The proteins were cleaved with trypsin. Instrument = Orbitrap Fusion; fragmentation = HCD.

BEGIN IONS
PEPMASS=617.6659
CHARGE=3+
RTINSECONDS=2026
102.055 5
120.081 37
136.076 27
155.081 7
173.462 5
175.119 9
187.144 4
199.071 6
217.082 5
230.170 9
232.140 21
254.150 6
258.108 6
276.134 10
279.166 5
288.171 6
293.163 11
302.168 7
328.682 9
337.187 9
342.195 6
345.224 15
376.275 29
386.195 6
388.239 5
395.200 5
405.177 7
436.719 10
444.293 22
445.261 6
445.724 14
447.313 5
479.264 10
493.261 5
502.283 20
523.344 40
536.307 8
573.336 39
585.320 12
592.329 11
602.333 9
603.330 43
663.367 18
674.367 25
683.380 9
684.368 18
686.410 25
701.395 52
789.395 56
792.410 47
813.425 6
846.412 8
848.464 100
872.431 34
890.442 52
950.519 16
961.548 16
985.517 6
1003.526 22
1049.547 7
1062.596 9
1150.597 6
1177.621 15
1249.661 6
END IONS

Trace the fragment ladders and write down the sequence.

The precursor has m/z 617.6659 and charge 3+, which gives a neutral mass of 1849.976 Da.

From the C-terminus, the y series, with water plus one proton (19.018) as its origin:
y1 175.119: +156.101 = R
y2 232.140: +57.021 = G
y3 345.224: +113.084 = L/I
y4 444.293: +99.069 = V
y5 573.336: +129.043 = E
y6 701.395: +128.059 = Q
y7 848.464: +147.069 = F
y8 961.548: +113.084 = L/I
y9 1062.596: +101.048 = T
y10 1177.621: +115.025 = D
Going from the last y ion to the whole peptide (MH+): 673.36 = a gap (residues unknown)

b ladder, read from the N-terminal end, beginning with a proton (1.007):
b2 388.239: +387.232 = a gap, perhaps A + S, or G + T, after taking off the terminal +229.16
b3 502.283: +114.044 = N
b4 603.330: +101.047 = T
b5 674.367: +71.037 = A
b6 789.395: +115.028 = D
b7 890.442: +101.047 = T
b8 1003.526: +113.084 = L/I
b9 1150.597: +147.071 = F

What the steps support is {387.232}NTADTLFQEVLGR; they leave the rest open. Any L could be I.

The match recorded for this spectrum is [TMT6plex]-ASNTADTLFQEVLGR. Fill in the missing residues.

387.232 = [TMT6plex]-AS (calculated 387.232)
The whole peptide comes to 1849.974 Da, against 1849.976 measured.

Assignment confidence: 0.99
Interpreted peaks: {"102.055": "imm. E", "120.081": "imm. F", "175.119": "y1", "199.071": "internal-DT-H2O", "217.082": "internal-DT", "230.170": "tag ion", "232.140": "y2", "258.108": "internal-QE", "276.134": "internal-FQ", "342.195": "y6-H2O++", "345.224": "y3", "388.239": "b2", "405.177": "internal-FQE", "444.293": "y4", "502.283": "b3", "573.336": "y5", "585.320": "b4-H2O", "603.330": "b4", "674.367": "b5", "683.380": "y6-H2O", "684.368": "y6-NH3", "701.395": "y6", "789.395": "b6", "848.464": "y7", "872.431": "b7-H2O", "890.442": "b7", "961.548": "y8", "985.517": "b8-H2O", "1003.526": "b8", "1062.596": "y9", "1150.597": "b9", "1177.621": "y10"}